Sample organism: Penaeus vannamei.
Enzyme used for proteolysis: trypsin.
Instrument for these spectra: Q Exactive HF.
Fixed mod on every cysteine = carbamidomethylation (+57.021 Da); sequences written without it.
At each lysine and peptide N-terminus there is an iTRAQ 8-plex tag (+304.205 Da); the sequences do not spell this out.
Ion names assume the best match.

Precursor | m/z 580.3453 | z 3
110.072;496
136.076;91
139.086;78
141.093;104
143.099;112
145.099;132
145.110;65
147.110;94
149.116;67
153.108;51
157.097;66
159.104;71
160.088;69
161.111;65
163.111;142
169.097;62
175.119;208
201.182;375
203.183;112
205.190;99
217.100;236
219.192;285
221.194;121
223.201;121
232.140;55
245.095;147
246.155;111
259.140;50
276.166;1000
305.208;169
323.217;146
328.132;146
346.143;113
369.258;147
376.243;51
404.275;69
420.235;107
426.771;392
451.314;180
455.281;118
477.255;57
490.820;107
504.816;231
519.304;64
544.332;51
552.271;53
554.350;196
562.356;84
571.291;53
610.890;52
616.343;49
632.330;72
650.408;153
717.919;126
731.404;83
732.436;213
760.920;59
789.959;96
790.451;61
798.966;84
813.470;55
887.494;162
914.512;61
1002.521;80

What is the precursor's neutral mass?
A neutral mass of 1738.014 Da follows from (m/z − 1.00728) × 3.

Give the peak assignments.
175.119 is y1, 276.166 is y2, 632.330 is y6, 731.404 is y7, 887.494 is y9, 1002.521 is y10, 369.258 is b1^2+, 426.771 is b2^2+, 455.281 is b3^2+, 504.816 is b4^2+, 554.350 is b5^2+, 610.890 is b6^2+, 732.436 is b9^2+, 259.140 is y2-NH3

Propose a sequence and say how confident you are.
#1 KDGVVLGADTR (very high)

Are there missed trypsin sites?
Number missed: 1, directly after K1.

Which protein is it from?
Proteasome subunit beta (C7M84_022251, A0A3R7MJS2), residues 17 to 27.